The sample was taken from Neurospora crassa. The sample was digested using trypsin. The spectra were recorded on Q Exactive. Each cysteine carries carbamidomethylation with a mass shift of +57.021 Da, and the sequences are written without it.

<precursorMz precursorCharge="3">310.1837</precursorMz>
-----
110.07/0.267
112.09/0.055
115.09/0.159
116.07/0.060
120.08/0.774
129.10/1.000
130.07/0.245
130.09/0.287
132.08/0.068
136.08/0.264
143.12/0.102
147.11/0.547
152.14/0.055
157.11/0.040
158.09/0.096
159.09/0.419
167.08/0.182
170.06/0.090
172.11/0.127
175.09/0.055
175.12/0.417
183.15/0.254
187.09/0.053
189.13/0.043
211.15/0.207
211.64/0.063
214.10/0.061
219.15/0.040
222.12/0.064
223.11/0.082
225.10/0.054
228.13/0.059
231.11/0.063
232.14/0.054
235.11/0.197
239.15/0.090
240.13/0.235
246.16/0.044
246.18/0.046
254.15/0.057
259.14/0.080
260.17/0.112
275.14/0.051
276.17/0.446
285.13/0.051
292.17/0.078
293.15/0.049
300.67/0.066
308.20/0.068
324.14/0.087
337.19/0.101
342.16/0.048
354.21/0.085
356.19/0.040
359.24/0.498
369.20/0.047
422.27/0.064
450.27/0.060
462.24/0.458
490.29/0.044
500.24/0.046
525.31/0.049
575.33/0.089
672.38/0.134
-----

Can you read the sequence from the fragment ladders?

Precursor m/z = 310.1837, charge = 3+, neutral mass = 927.529 Da.

y series, read from the C-terminus, beginning at water plus a proton (19.018):
y1 175.12: +156.10 = R
y2 276.17: +101.05 = T
y3 462.24: +186.07 = W
y4 575.33: +113.09 = L/I
y5 672.38: +97.05 = P
MH+ minus the last y ion: 256.16 = perhaps K + Q (order unknown)

Together the steps give [256.16 Da]PLWTR, with each open stretch written as its mass. Read L as L or I.

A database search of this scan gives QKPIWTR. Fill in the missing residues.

QK weighs 256.154, for the gap of 256.16.
The whole peptide comes to 927.529 Da, against 927.529 measured.

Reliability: 99%
Interpreted peaks: 112.09 -> immonium R-NH3, 120.08 -> b2-H2O 2+, 157.11 -> y1-H2O, 158.09 -> y1-NH3, 159.09 -> immonium W, 175.12 -> y1, 223.11 -> y3-NH3 2+, 239.15 -> b2-H2O, 240.13 -> b2-NH3, 259.14 -> y2-NH3, 276.17 -> y2, 337.19 -> b3-NH3, 354.21 -> b3, 450.27 -> b4-NH3, 462.24 -> y3, 575.33 -> y4, 672.38 -> y5